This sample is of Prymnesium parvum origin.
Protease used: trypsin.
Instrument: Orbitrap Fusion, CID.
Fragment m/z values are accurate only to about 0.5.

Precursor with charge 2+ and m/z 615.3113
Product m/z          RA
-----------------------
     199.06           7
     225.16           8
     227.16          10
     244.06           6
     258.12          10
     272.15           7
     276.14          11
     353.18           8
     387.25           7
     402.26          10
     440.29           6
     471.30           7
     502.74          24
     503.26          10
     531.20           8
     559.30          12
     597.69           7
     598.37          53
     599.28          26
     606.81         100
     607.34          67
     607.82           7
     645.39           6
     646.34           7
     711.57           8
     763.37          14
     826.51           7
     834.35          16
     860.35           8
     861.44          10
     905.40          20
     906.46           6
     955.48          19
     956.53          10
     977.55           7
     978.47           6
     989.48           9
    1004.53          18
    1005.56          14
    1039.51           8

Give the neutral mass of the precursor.
By the relation M = (m/z − 1.00728) × 2, M is 1228.608 Da.

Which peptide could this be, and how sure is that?
1) QLGASQDQQVR, probability 99%

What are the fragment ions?
402.26 = y3, 645.39 = y5, 387.25 = y6(2+), 860.35 = y7, 225.16 = b2-NH3, 353.18 = b4-NH3, 440.29 = b5-NH3

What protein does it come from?
PH domain-containing protein (AB1Y20_002444, A0AB34J7Z4), residues 740 to 750.